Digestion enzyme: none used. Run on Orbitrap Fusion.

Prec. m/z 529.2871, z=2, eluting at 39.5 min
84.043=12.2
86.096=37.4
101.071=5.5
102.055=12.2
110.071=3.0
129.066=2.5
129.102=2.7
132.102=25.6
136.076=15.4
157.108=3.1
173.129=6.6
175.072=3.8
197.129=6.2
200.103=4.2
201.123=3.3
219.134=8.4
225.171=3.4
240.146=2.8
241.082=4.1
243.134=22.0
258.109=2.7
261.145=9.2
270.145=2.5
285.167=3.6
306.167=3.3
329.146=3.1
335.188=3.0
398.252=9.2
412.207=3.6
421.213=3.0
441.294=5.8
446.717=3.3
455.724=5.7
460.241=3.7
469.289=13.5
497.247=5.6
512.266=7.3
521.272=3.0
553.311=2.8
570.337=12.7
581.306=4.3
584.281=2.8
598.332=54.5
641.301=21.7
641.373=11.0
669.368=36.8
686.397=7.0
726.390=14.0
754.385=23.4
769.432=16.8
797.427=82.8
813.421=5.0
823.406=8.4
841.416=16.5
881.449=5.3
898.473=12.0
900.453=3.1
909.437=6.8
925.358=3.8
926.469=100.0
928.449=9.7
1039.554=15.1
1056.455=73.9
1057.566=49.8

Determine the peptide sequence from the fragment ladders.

Neutral mass 1056.560 Da (precursor m/z 529.2871, 2+).

Stepping through the y ions from the C-terminus, beginning from water plus a proton (19.018):
y1 132.102: +113.084 = L/I
y2 261.145: +129.043 = E
y4 460.241: +199.096 = a gap that could be A + Q
From the last y ion up to MH+: 597.33 = a gap (residues unknown)

b series read N-terminus first; origin at a proton (1.007):
b ion 398.252: +397.245 = a gap (residues unknown)
b ion 469.289: +71.037 = A
b ion 598.332: +129.043 = E
b ion 669.368: +71.036 = A
b ion 797.427: +128.059 = Q
b ion 926.469: +129.042 = E
Delta (MH+ - H2O - last b): 113.09 = L/I

These steps get as far as [397.245 Da]AEAQEL, leaving the gaps open. L stands for leucine or isoleucine, which have the same mass.

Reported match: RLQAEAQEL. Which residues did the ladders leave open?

RLQ weighs 397.244, for the gap of 397.245.
Whole peptide: calculated 1056.556 Da, measured 1056.560.

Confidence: 0.99
Labelled peaks: 86.096 -> imm(L/I); 101.071 -> imm(Q); 102.055 -> imm(E); 132.102 -> y1; 200.103 -> QA internal; 243.134 -> y2-H2O; 258.109 -> QE internal; 261.145 -> y2; 329.146 -> QAE internal; 335.188 -> b6 2+; 398.252 -> b3; 441.294 -> a4; 460.241 -> y4; 469.289 -> b4; 570.337 -> a5; 581.306 -> b5-NH3; 598.332 -> b5; 641.373 -> a6; 669.368 -> b6; 769.432 -> a7; 797.427 -> b7; 898.473 -> a8; 909.437 -> b8-NH3; 926.469 -> b8; 1057.566 -> precursor
Looks chimeric with: RQPDSGISSI (2+), giving 219.134 -> y2; 285.167 -> b2; 306.167 -> y3; 497.247 -> b4; 584.281 -> b5; 641.301 -> b6; 754.385 -> b7; 841.416 -> b8; 928.449 -> b9